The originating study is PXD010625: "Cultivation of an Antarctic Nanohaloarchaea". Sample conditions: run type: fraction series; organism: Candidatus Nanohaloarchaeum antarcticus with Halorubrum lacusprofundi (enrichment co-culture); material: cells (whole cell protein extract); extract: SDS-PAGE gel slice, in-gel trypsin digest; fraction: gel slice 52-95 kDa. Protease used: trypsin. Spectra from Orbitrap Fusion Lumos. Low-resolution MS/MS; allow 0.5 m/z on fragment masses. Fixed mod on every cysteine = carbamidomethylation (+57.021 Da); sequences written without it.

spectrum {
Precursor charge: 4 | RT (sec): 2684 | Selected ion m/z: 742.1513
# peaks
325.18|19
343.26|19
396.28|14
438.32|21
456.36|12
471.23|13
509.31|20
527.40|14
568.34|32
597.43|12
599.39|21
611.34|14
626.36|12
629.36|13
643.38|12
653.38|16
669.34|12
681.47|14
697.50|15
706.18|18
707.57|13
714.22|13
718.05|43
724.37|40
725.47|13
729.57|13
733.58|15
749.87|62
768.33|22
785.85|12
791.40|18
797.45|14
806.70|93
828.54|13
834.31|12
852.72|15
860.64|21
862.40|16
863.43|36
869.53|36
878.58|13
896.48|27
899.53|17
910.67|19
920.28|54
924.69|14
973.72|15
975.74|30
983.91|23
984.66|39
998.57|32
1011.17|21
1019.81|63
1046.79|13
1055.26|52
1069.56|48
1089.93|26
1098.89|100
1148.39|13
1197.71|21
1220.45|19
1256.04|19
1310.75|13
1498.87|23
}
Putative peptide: GALTIAGSVSAAQNLISTLKAETSLYETR
Probability: 0.99
Not ruled out: none close
Monoisotopic mass: 2964.5768 Da
Bond coverage: 19 of 28
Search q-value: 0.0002
Neutral mass: 2964.576 Da
Order not fixed by the main ion series: G1-T4, G7-S8, A12-Q13, S17-T18, Y26-R29
Peaks accounted for:
| m/z | ion |
|---|---|
| 1098.89 | y20^2 |
| 806.70 | y14^2 |
| 1019.81 | y18^2 |
| 749.87 | y13^2 |
| 920.28 | y16^2 |
| 1055.26 | y19^2 |
| 1069.56 | y9 |
| 863.43 | y15^2 |
| 869.53 | y7 |
| 568.34 | y4 |
| 998.57 | y8 |
| 1498.87 | y13 |
| 768.33 | y6 |
| 1197.71 | y10 |
| 438.32 | b5-18 |
| 599.39 | y10^2 |
| 509.31 | b6-18 |
| 325.18 | b4-18 |
| 1220.45 | y23^2 |
| 343.26 | b4 |
| 910.67 | b11-18 |
| 1256.04 | y24^2 |
| 653.38 | b8-18 |
| 681.47 | y5 |
| 527.40 | b6 |
| 828.54 | b18^2 |
| 1310.75 | y11 |
| 1148.39 | y21^2 |
| 456.36 | b5 |